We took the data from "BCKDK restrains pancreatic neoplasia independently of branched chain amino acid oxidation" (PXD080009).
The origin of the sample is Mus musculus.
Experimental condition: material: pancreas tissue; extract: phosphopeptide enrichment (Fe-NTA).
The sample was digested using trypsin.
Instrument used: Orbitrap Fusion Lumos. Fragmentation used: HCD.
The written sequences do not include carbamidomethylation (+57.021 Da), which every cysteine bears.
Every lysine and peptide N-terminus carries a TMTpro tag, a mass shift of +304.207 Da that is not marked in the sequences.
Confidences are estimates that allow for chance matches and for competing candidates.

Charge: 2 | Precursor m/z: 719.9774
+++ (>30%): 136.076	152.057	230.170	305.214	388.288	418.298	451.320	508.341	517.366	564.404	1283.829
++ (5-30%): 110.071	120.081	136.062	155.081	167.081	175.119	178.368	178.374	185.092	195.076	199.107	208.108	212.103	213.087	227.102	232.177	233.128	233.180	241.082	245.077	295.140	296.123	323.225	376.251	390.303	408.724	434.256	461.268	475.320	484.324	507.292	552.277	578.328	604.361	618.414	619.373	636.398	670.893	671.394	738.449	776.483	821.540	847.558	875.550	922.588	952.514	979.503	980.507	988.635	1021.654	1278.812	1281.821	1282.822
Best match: LVTTGVLK
ID confidence: 0.99
Formula: C54[13C]14H121N11[15N]4O17; Calculated monoisotopic mass: 1437.9416 Da; Precursor mass error: -0.9 ppm; Cleavages seen: 6 of 7; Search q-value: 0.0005; Precursor neutral mass: 1437.940 Da
Labelled peaks:
ion	m/z
b_1	418.30
y_1	451.32
intact tag	305.21
b_2	517.37
y_2	564.40
a_1	390.30
y_6	922.59
b_5	776.48
b_6	875.55
y_5	821.54
b_3	618.41
y_7	1021.65
b_7	988.64
a_6	847.56